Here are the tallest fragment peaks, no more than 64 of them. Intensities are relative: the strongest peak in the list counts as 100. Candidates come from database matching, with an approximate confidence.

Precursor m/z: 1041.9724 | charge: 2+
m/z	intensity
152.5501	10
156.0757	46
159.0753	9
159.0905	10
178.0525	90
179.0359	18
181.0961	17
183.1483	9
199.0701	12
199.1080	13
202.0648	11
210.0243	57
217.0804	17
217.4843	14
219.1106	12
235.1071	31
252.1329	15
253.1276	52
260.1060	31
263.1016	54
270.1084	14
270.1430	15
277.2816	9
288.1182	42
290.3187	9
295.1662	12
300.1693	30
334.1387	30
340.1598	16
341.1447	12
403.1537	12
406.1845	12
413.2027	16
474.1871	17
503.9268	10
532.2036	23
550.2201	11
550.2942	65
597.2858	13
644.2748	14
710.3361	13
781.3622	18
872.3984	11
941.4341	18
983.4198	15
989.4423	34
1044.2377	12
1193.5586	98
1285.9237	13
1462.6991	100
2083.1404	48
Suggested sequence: DFASEAPTAPLSDAC[+57.0215]PLSPH (0.99)
PTMs: carbamidomethylation on C15; Calculated monoisotopic mass: 2081.9364 Da; Precursor error: -3.0 ppm; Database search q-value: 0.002; Neutral mass: 2081.930 Da; Peptide ends: one end was not made by the enzyme; Residues the ladder does not order: D1-F2, S4-E5, P7-A9, P10-L11, S12-D13, P16-L17
Assigned peaks: 156.0757 (y_1), 159.0753 (AS internal), 181.0961 (PT-H2O internal), 199.0701 (SE-H2O internal), 199.1080 (PT internal), 217.0804 (SE internal), 219.1106 (FA internal), 235.1071 (a_2), 252.1329 (APT-H2O internal), 253.1276 (y_2), 263.1016 (b_2), 270.1084 (ASE-H2O internal), 270.1430 (APT internal), 288.1182 (ASE internal), 334.1387 (b_3), 340.1598 (y_3), 403.1537 (b_4-H2O), 413.2027 (PLSD internal), 532.2036 (b_5-H2O), 550.2201 (b_5), 550.2942 (y_5), 597.2858 (y_11++), 710.3361 (y_6), 781.3622 (y_7), 983.4198 (y_9), 1193.5586 (y_11), 1462.6991 (y_14)

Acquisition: Species sampled: Mus musculus. Sample conditions: strain: C57BL/6J; material: testis; time: 8 weeks of age; extract: calmodulin immunoprecipitation eluate. The digestion used trypsin. Instrument for these spectra: Q Exactive HF. Fragment peaks have been charge-reduced to 1+ wherever their charge could be determined.